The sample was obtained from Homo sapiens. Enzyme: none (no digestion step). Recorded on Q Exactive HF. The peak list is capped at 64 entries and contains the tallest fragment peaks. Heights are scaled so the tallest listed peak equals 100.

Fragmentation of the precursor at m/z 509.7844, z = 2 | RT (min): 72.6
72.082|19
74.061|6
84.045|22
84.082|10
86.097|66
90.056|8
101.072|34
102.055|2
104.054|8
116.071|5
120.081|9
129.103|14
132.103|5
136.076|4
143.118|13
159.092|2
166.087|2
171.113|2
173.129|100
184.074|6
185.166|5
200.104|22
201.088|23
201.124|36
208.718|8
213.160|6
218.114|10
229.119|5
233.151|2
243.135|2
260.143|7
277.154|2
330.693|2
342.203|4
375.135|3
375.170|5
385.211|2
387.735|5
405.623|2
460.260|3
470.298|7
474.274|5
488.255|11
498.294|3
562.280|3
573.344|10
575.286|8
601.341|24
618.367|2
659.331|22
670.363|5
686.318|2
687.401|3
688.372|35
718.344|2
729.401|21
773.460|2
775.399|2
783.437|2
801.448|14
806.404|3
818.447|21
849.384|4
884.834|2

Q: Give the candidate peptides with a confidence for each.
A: TVMKDILQA 0.99

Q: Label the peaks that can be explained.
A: imm(V) at 72.08; a1 at 74.06; imm(Q-NH3) at 84.05; imm(K-NH3) at 84.08; imm(L/I) at 86.10; y1 at 90.06; imm(Q) at 101.07; imm(M) at 104.05; a2 at 173.13; y2-H2O at 200.10; y2-NH3 at 201.09; b2 at 201.12; y2 at 218.11; int(DI) at 229.12; int(MK) at 260.14; int(DIL) at 342.20; int(MKD) at 375.17; b4 at 460.26; int(KDIL) at 470.30; int(MKDI) at 488.26; b5 at 575.29; b6-H2O at 670.36; y6 at 687.40; b6 at 688.37; y7 at 818.45